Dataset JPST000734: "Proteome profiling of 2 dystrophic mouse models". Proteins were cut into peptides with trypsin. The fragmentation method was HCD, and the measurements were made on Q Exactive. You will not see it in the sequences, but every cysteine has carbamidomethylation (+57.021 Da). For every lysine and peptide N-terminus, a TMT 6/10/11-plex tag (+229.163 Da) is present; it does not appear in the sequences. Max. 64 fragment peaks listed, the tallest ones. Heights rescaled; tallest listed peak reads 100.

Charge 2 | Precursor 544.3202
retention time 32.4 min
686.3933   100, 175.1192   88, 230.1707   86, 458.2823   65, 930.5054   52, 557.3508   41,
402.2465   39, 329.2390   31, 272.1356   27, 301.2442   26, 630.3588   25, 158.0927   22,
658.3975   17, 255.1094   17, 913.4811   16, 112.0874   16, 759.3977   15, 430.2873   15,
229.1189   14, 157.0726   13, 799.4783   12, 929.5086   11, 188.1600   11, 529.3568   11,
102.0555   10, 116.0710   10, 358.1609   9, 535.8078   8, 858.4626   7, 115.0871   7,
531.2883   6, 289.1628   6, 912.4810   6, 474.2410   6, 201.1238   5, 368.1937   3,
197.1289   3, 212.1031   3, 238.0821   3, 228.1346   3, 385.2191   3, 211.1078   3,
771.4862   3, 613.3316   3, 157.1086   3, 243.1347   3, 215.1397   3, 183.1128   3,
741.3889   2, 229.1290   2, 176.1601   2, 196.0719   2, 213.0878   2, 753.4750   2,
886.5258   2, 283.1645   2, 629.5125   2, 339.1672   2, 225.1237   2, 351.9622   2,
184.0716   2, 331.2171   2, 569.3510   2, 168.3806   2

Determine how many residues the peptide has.
The peptide has 7 residues.

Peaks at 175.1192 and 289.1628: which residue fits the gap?
The difference is 114.0436, which corresponds to asparagine (N), residue mass 114.0429.

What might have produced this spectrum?
VEVEINR
Reliability: 99%

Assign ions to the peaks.
686.3933 b4 | 175.1192 y1 | 230.1707 tag ion | 458.2823 b2 | 557.3508 b3 | 402.2465 y3 | 329.2390 b1 | 272.1356 y2-17 | 301.2442 a1 | 630.3588 y5 | 158.0927 y1-17 | 658.3975 a4 | 112.0874 R-17 immonium | 759.3977 y6 | 430.2873 a2 | 229.1189 EV internal | 799.4783 b5 | 529.3568 a3 | 102.0555 E immonium | 358.1609 EVE internal | 535.8078 p-17^2 | 531.2883 y4 | 289.1628 y2 | 201.1238 EV-28 internal | 228.1346 IN internal | 385.2191 y3-17 | 211.1078 EV-18 internal | 771.4862 a5 | 613.3316 y5-17 | 157.1086 y1-18 | 243.1347 EI internal | 215.1397 EI-28 internal | 741.3889 y6-18 | 225.1237 EI-18 internal

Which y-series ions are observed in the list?
y1, y2, y3, y4, y5 and y6.

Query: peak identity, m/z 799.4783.
mz=799.4783; ion=b5; description=the first 5 residues (VEVEI), charge 1+

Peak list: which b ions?
b1, b2, b3, b4 and b5.